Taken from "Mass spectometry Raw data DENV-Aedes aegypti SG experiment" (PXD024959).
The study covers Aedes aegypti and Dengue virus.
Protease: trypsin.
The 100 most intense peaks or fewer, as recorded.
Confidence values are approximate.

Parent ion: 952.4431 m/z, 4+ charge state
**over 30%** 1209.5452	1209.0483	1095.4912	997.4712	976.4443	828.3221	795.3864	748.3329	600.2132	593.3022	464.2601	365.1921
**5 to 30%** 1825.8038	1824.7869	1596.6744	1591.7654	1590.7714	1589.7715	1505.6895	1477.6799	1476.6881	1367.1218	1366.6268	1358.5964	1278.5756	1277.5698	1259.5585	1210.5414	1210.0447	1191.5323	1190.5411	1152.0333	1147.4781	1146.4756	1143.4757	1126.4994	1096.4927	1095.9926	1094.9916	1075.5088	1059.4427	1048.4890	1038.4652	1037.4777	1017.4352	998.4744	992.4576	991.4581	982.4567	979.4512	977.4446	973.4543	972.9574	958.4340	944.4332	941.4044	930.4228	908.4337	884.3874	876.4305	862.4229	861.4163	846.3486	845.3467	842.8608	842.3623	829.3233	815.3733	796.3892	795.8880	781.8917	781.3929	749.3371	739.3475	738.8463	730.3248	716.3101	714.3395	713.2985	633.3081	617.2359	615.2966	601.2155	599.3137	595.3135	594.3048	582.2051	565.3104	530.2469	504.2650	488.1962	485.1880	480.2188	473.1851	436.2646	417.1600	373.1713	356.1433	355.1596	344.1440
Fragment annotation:
int DID	344.14
int DEK-H2O	355.16
int PEE	356.14
b3	365.19
int DEK	373.17
int SDVD	417.16
a4	436.26
b4	464.26
int EDID	473.19
y8-NH3^2	480.22
int PEEE	485.19
int DEKD	488.20
y4	504.27
a5	565.31
b5	593.30
b5 13C	594.30
b5 13C2	595.31
int PEEED	600.21
int PEEED 13C	601.22
y5-H2O	615.30
y5	633.31
int PEEEDI	713.30
b19^3	730.32
b13^2	738.85
b13^2 13C	739.35
y6	748.33
y6 13C	749.34
b14^2	795.39
b14^2 13C	795.89
b14^2 13C2	796.39
y7	861.42
y7 13C	862.42
b7	876.43
b16^2	908.43
b25^3	944.43
y8-H2O	958.43
b17^2	972.96
b17^2 13C	973.45
y8	976.44
y8 13C	977.44
b8	991.46
b8 13C	992.46
b18^2	1037.48
b9	1048.49
y9	1075.51
b19^2	1094.99
b19^2 13C	1095.49
b19^2 13C2	1095.99
b19^2 13C3	1096.49
y10	1190.54
b21^2	1209.05
b21^2 13C	1209.55
b21^2 13C2	1210.04
b21^2 13C3	1210.54
y11-H2O	1259.56
y11	1277.57
y11 13C	1278.58
b24^2	1366.63
b24^2 13C	1367.12
b13	1476.69
b13 13C	1477.68
y13	1505.69
b14	1589.77
b14 13C	1590.77
b14 13C2	1591.77
Sequences that fit: {"IHNVEPWDGKDGQLPEEEDIDLSDVDLDEKDEL": 0.99}
Calculated mass: 3805.7330 Da
Explained intensity: 75%
Protein: Protein disulfide-isomerase A6 homolog (AaeL_AAEL010065, Q16U13)
Residues: 405-437
Taxon: Aedes aegypti
Measured neutral mass: 3805.743 Da
Residues whose order the peaks leave open: I1-N3, P6-W7, K10-Q13, P15-E16, K30-L33